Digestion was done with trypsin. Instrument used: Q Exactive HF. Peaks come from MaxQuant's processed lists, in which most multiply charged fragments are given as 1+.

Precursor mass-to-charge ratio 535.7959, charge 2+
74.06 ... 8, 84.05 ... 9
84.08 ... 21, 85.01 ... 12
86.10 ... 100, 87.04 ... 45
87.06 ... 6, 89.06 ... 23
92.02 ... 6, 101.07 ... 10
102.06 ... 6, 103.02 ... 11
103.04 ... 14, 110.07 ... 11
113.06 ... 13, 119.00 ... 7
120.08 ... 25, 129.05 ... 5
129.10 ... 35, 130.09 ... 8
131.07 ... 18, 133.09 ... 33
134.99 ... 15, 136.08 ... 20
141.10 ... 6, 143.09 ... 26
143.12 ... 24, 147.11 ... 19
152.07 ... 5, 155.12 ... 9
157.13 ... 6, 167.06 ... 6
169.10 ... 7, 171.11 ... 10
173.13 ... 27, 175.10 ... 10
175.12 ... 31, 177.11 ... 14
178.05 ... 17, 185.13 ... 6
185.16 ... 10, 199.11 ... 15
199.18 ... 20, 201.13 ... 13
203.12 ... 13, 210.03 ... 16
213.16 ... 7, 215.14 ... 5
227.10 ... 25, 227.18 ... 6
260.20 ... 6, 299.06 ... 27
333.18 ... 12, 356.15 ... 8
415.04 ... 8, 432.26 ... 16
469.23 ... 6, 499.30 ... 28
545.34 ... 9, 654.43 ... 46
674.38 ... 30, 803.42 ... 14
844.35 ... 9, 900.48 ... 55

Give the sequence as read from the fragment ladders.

A neutral mass of 1069.577 Da follows from the precursor at m/z 535.7959 with charge 2+.

From the C-terminus, the y series, with water plus one proton (19.018) as its origin:
y1 175.12: +156.10 = R
y3 333.18: +158.06 = a gap (could be A + S, or G + T, in either order)
y4 432.26: +99.08 = V
y5 545.34: +113.08 = L/I
y6 674.38: +129.04 = E
y7 803.42: +129.04 = E
y8 900.48: +97.06 = P
Gap from the last y ion to MH+: 170.10 = a gap (could be A + V, or G + L/I, in either order)

Putting the steps together: {170.10}PEELV{158.06}R. This is not a full sequence. Each L may be isoleucine.

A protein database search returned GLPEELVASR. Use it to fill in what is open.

Gap 170.10 -> GL (170.106)
Gap 158.06 -> AS (158.069)
Calculated mass 1069.577 Da; observed 1069.577 Da.

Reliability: 99%
Peak annotations:
84.05: imm(E-18)
86.10: imm(L/I)
102.06: imm(E)
143.12: a2
171.11: b2
175.12: y1
333.18: y3
356.15: int(PEE)
432.26: y4
469.23: int(LPEE)
545.34: y5
674.38: y6
803.42: y7
900.48: y8